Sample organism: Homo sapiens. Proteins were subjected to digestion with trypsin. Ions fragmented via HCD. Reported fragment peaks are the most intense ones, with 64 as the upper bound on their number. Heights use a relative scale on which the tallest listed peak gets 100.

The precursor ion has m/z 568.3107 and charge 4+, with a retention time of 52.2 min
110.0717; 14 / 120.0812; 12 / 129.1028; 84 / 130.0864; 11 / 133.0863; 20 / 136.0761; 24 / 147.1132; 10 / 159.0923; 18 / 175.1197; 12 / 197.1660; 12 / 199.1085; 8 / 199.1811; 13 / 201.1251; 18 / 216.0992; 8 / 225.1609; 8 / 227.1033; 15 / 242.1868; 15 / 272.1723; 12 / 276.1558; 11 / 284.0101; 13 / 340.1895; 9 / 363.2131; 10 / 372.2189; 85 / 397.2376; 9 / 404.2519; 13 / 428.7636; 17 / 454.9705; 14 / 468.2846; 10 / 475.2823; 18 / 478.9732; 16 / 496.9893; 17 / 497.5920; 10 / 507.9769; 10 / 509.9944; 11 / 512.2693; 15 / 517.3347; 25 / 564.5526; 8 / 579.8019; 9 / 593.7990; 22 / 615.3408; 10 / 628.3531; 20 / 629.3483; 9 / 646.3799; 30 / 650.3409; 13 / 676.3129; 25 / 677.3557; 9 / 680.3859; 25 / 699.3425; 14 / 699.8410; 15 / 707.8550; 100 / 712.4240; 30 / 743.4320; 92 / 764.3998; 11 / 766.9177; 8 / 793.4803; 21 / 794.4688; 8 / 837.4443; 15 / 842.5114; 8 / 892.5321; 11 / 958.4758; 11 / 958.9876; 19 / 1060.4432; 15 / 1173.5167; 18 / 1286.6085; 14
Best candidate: KIISEEHWYLDLPELKEK (secure)
Modified residues: none
Elemental formula: C106H164N24O31
Theoretical neutral mass: 2269.1994 Da
Mass error: +6.3 ppm
Cleavages seen: 13 of 17
From protein: M-phase phosphoprotein 6 (MPHOSPH6, Q99547)
Protein's organism: Homo sapiens
Observed mass: 2269.214 Da
Residues the ladder does not order: K1-I2, S4-H7
Assignments: 707.8550 is b11++, 743.4320 is y6, 372.2189 is y6++, 129.1028 is y1-H2O, 646.3799 is y5, 517.3347 is y4, 136.0761 is imm. Y, 593.7990 is b9++, 159.0923 is imm. W, 201.1251 is internal IS, 428.7636 is y7++, 699.8410 is b11-NH3++ isotope, 837.4443 is b7, 242.1868 is b2, 227.1033 is internal PE, 512.2693 is b8++, 699.3425 is b11-NH3++, 110.0717 is imm. H, 404.2519 is y3, 650.3409 is b10++, 276.1558 is y2, 764.3998 is b12++, 958.4758 is y15++, 130.0864 is y1-NH3, 363.2131 is y6-H2O++, 468.2846 is internal PELK, 615.3408 is y10-H2O++, 147.1132 is y1, 629.3483 is y5-NH3, 340.1895 is internal LPE, 225.1609 is b2-NH3, 199.1085 is internal PE-CO